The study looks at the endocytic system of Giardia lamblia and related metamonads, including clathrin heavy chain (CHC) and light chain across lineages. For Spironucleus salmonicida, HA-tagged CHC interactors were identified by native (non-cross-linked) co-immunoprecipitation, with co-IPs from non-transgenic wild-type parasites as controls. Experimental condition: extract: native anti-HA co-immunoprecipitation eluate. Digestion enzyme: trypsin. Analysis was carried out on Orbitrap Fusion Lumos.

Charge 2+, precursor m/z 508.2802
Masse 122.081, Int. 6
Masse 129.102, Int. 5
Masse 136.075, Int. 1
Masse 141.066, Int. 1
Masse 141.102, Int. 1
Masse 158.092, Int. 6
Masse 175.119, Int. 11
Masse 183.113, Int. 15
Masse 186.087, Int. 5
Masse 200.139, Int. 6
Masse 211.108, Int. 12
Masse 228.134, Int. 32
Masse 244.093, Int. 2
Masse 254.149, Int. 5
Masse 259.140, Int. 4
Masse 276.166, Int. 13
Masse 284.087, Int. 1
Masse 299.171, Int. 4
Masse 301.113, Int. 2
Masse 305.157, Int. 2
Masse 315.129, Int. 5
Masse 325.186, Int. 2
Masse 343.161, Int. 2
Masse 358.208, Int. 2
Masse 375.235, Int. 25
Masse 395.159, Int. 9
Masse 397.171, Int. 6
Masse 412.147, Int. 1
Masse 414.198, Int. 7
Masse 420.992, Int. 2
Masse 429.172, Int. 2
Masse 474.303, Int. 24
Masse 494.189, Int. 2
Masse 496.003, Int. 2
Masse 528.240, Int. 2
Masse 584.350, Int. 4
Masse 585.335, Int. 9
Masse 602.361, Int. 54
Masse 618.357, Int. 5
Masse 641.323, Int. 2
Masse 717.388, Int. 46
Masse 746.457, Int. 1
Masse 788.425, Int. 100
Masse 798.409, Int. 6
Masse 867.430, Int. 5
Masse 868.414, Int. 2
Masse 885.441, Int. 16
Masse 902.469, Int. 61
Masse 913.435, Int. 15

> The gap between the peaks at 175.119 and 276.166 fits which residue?
Gap of 101.047 observed, consistent with residue mass 101.048 for threonine (T).

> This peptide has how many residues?
Residues: 9.

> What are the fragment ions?
158.092 = y1-17; 175.119 = y1; 186.087 = int NA; 200.139 = a2; 211.108 = b2-17; 228.134 = b2; 244.093 = int DQ; 259.140 = y2-17; 276.166 = y2; 299.171 = b3; 301.113 = int NAD; 315.129 = int ADQ; 343.161 = int DQV; 358.208 = y3-17; 375.235 = y3; 397.171 = b4-17; 414.198 = b4; 429.172 = int NADQ; 474.303 = y4; 584.350 = y5-18; 585.335 = y5-17; 602.361 = y5; 641.323 = b6; 717.388 = y6; 788.425 = y7; 885.441 = y8-17; 902.469 = y8

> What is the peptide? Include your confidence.
INADQVVTR - 0.99

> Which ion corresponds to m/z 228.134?
The signal at m/z 228.134 corresponds to b2, namely the first 2 residues (IN), charge 1+.

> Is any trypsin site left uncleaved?
None present.

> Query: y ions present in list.
y1, y2, y3, y4, y5, y6, y7 and y8.

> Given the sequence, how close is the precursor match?
The m/z should be 508.2802 in theory, so the error is 0.0 ppm.